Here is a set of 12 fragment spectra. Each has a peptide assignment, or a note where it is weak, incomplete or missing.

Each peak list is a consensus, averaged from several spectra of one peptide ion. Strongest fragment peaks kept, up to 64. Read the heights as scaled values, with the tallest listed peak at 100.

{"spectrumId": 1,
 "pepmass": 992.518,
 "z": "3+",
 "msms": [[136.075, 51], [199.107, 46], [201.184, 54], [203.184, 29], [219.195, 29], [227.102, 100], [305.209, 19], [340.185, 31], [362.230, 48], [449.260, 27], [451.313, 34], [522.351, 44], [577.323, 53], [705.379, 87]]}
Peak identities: 451.313 -> y1 | 522.351 -> y2 | 362.230 -> b1 | 449.260 -> b2 | 577.323 -> b3 | 705.379 -> b4 | 199.107 -> internal PE-CO | 227.102 -> internal PE | 340.185 -> internal PEL | 136.075 -> immonium Y | 305.209 -> cleaved tag
Top candidate: (itraq8)-GSQQYSALSVPELTQQMWDAK(itraq8) - 0.90

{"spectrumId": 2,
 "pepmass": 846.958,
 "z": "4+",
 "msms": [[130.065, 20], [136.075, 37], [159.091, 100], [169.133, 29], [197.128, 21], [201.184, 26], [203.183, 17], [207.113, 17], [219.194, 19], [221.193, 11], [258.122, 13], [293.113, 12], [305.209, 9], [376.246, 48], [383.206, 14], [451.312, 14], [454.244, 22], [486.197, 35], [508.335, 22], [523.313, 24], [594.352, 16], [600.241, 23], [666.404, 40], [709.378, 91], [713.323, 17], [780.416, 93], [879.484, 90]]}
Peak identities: 451.312 -> y1 | 508.335 -> y2 | 666.404 -> y4 | 376.246 -> b1 | 523.313 -> b2 | 594.352 -> b3 | 709.378 -> b4 | 780.416 -> b5 | 879.484 -> b6 | 169.133 -> internal VP-CO | 197.128 -> internal VP | 258.122 -> internal WA | 293.113 -> internal YE | 383.206 -> internal PVW | 454.244 -> internal PVWA | 486.197 -> internal PSWD | 600.241 -> internal PSWDN | 713.323 -> internal PSWDNI | 136.075 -> immonium Y | 159.091 -> immonium W | 305.209 -> cleaved tag
Top candidate: (itraq8)-AFADAVPSWDNIVVAYEPVWAIGTGK(itraq8) - 0.90

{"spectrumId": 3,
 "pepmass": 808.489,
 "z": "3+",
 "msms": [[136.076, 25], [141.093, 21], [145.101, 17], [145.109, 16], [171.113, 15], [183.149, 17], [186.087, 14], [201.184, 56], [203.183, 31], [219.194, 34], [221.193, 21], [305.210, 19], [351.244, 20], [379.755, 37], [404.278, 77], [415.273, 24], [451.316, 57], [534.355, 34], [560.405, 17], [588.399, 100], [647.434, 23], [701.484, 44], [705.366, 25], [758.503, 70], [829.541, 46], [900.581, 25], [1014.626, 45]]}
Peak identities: 451.316 -> y1 | 404.278 -> b1 | 588.399 -> b3 | 701.484 -> b4 | 758.503 -> b5 | 829.541 -> b6 | 900.581 -> b7 | 1014.626 -> b9 | 534.355 -> y2-CH4SO | 647.434 -> y3-CH4SO | 560.405 -> a3 | 171.113 -> internal LG | 186.087 -> internal GQ | 305.210 -> cleaved tag
Top candidate: (itraq8)-VAILGAAGGIGQSLSLLM(ox)K(itraq8) - 0.90

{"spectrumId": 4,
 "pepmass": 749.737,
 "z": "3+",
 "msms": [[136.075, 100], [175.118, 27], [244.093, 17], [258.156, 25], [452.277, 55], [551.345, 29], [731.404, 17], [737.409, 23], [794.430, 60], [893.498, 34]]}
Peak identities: 175.118 -> y1 | 731.404 -> y6 | 452.277 -> b1 | 551.345 -> b2 | 737.409 -> b4 | 794.430 -> b5 | 893.498 -> b6 | 258.156 -> y2-H2O | 244.093 -> internal NE | 136.075 -> immonium Y
Top candidate: (itraq8)-FVADGVFYAELNEVLTR - 0.90

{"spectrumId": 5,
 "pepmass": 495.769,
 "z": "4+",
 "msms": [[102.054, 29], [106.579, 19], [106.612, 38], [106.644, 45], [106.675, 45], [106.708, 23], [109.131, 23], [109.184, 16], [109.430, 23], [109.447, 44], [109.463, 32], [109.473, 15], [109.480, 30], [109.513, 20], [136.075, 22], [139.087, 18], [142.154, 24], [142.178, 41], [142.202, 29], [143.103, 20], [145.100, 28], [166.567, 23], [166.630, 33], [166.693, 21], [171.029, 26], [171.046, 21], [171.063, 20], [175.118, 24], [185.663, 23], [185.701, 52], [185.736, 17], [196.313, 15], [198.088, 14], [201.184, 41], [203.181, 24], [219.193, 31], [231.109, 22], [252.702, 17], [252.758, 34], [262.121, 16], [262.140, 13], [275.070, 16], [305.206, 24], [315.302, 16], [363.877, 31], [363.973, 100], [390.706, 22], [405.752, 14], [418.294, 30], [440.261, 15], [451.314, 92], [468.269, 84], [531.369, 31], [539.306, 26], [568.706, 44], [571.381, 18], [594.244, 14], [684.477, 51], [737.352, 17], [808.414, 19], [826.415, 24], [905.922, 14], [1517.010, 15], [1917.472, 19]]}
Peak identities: 451.314 -> y1 | 468.269 -> b1 | 539.306 -> b2 | 826.415 -> b5 | 808.414 -> b5-H2O | 102.054 -> immonium E | 136.075 -> immonium Y
Top candidate: (itraq8)-YAGTEVEFNDVK(itraq8) - 0.90

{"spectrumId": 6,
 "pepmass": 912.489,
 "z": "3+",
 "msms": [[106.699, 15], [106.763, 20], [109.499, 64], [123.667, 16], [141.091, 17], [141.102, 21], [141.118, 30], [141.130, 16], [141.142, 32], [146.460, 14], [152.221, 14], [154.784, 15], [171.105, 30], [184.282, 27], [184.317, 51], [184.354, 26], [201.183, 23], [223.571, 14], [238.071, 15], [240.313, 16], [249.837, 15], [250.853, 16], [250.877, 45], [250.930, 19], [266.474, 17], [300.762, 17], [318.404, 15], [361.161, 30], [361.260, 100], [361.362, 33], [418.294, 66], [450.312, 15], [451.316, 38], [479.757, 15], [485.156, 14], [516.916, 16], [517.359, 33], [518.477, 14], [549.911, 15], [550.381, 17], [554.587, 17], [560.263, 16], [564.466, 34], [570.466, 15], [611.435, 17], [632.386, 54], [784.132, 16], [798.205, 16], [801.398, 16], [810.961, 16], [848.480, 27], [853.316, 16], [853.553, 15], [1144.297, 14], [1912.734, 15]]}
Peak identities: 451.316 -> y1 | 550.381 -> y2 | 418.294 -> b1 | 517.359 -> b2 | 632.386 -> b3
Top candidate: (itraq8)-LVDTN(deam)GAGDAFVGGFMSQLVK(itraq8) - 0.85

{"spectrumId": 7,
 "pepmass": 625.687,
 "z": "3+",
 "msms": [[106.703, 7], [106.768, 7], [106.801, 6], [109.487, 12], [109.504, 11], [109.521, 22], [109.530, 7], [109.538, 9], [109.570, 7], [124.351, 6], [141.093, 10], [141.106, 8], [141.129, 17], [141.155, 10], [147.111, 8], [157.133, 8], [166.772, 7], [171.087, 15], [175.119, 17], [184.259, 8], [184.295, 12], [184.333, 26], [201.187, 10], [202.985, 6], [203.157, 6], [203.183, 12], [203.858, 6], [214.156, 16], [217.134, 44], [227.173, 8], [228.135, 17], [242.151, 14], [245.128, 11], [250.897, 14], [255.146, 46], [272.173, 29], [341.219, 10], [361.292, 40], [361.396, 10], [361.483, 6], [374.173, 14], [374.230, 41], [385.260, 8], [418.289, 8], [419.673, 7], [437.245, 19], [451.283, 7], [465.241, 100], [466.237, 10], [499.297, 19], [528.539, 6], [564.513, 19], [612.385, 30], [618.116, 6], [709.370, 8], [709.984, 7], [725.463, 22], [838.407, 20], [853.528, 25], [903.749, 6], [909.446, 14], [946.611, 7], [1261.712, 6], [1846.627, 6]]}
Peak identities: 175.119 -> y1 | 272.173 -> y2 | 385.260 -> y3 | 499.297 -> y4 | 612.385 -> y5 | 725.463 -> y6 | 853.528 -> y7 | 465.241 -> b1 | 709.370 -> b3 | 838.407 -> b4 | 909.446 -> b5 | 255.146 -> y2-NH3 | 437.245 -> a1 | 341.219 -> internal IIN | 374.173 -> internal PFE | 466.237 -> b1 isotope
Top candidate: (itraq8)-C(cam)PFEAIQIINLPR - 0.99

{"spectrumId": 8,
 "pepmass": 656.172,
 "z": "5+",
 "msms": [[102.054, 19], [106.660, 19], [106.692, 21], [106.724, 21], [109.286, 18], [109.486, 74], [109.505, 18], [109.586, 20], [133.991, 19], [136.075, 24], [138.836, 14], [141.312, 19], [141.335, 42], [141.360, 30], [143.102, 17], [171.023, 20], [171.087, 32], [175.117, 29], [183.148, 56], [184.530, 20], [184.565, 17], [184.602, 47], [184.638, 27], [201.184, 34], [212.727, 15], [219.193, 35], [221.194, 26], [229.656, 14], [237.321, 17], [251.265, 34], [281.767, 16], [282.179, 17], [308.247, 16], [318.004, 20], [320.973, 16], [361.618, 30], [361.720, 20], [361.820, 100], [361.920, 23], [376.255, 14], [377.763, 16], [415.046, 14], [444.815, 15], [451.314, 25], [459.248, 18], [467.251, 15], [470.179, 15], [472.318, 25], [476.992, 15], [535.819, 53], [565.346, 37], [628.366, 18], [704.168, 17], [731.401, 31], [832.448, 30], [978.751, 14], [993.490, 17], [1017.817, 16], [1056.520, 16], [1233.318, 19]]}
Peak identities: 175.117 -> y1 | 472.318 -> y4 | 731.401 -> y7 | 832.448 -> y8 | 535.819 -> b4^2+ | 102.054 -> immonium E
Top candidate: (itraq8)-GFEK(itraq8)PSPIQEESIPIALTGSDILAR - 0.90

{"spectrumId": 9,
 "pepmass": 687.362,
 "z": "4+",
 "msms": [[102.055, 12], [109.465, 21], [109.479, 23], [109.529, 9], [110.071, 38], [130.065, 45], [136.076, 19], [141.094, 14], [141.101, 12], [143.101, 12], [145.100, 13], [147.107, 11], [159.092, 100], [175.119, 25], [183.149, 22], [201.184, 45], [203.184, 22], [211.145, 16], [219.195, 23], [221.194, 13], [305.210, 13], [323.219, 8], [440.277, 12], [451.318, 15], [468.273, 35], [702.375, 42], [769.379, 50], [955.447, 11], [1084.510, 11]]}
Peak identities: 175.119 -> y1 | 702.375 -> y5 | 468.273 -> b1 | 769.379 -> b3 | 955.447 -> b4 | 1084.510 -> b5 | 440.277 -> a1 | 183.149 -> internal PL-CO | 211.145 -> internal PL | 102.055 -> immonium E | 136.076 -> immonium Y | 159.092 -> immonium W | 305.210 -> cleaved tag
Top candidate: (itraq8)-YWDWELANETK(itraq8)PLWMR - 0.90

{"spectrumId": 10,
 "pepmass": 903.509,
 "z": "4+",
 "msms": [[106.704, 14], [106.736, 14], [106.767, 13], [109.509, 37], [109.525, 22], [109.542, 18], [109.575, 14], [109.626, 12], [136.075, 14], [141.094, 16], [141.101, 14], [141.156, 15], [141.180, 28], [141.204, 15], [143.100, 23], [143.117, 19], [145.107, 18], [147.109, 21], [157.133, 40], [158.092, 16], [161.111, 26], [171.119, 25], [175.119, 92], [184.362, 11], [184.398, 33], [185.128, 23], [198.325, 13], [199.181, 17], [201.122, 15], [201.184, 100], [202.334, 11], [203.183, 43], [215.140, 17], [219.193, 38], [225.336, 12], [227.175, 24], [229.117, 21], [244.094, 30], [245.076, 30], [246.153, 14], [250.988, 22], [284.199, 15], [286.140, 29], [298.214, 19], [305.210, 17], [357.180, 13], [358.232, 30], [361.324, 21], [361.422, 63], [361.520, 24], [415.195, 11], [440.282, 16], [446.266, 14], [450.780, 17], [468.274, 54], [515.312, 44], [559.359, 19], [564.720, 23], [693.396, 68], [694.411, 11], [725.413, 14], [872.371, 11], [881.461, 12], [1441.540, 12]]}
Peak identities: 175.119 -> y1 | 246.153 -> y2 | 446.266 -> y4 | 559.359 -> y5 | 358.232 -> y6^2+ | 468.274 -> b1 | 515.312 -> b3^2+ | 693.396 -> b6^2+ | 158.092 -> y1-NH3 | 440.282 -> a1 | 284.199 -> internal ILG | 286.140 -> internal GLD | 298.214 -> internal IIA | 357.180 -> internal LQD | 136.075 -> immonium Y | 305.210 -> cleaved tag
Top candidate: (itraq8)-YK(itraq8)ELQDIIAILGLDELSEEDRLTVAR - 0.90

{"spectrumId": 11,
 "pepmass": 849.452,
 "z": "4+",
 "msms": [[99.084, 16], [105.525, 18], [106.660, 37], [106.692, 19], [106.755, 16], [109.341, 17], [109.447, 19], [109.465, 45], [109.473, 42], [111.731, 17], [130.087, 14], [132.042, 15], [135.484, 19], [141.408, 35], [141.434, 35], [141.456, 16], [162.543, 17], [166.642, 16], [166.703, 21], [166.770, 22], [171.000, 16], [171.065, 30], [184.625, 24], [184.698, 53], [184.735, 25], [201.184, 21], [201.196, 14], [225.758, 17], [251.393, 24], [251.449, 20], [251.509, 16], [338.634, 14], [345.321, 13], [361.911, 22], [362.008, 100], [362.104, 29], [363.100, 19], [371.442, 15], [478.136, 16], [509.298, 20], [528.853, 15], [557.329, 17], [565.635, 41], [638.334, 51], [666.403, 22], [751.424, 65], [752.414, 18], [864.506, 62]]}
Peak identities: 666.403 -> y3 | 509.298 -> b2 | 638.334 -> b3 | 751.424 -> b4 | 864.506 -> b5 | 752.414 -> b4 isotope
Top candidate: (itraq8)-GFELIPSENFTSLSVMQAVGSVMTNK(itraq8) - 0.60

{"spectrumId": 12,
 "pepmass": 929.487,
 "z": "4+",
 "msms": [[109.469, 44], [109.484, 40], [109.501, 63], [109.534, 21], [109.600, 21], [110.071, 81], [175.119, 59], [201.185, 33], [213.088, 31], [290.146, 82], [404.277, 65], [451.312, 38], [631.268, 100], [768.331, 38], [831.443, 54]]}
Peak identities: 175.119 -> y1 | 290.146 -> y2 | 631.268 -> y5 | 768.331 -> y6 | 404.277 -> b1 | 831.443 -> b6 | 213.088 -> internal PD | 110.071 -> immonium H
Top candidate: (itraq8)-VAGSPDFLTIATTRPETLFGDVALAVHPEDDR - 0.60

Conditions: Sample species: Arabidopsis thaliana. The method of fragmentation was HCD.